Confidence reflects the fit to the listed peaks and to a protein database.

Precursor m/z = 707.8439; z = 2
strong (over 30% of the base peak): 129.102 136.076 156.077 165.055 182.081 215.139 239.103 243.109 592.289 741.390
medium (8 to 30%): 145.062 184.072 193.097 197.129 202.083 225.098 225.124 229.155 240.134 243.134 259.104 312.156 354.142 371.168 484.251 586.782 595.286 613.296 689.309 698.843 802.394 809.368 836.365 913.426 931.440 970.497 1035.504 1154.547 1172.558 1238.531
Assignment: ELSDTQKEIQSH
Confidence: very strong, 99%
PTMs: none
Error: -0.2 ppm
Bond coverage: 8 of 11
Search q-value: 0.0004
Protein match: medium-chain acyl-CoA dehydrogenase (acdh-8, Q21243)
Residues: 24-35
Protein's organism: Caenorhabditis elegans
Precursor neutral mass: 1413.673 Da
Residues the ladder does not order: E1-L2, S3-D4, T5-Q6
Peak annotations:
y(1) 156.08
y(2) 243.11
y(3) 371.17
y(4) 484.25
y(5) 613.30
y(6) 741.39
y(8) 970.50
b(2) 243.13
b(7) 802.39
b(8) 931.44
y(2)-H2O 225.10
y(3)-NH3 354.14
y(5)-H2O 595.29
b(2)-H2O 225.12
b(3)-H2O 312.16
b(8)-H2O 913.43
a(2) 215.14
precursor-H2O++ 698.84

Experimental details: The sample under study is from Caenorhabditis elegans. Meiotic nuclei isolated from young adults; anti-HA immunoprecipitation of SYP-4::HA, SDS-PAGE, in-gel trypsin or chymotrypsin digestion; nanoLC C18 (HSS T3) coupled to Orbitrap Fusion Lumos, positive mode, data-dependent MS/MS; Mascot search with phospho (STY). Conditions of this sample: strain: syp-4::ha(ie29); gfp::cosa-1(meIs8); genotype: HA-tagged SYP-4, GFP-tagged COSA-1; material: meiotic nuclei from germline; time: young adult (48 hours after L1); medium: peptone-enriched nematode growth medium with E. coli OP50; treatment: bait: anti-HA antibody (SYP-4::HA); extract: anti-HA immunoprecipitation, in-gel digestion. Digestion protease: chymotrypsin.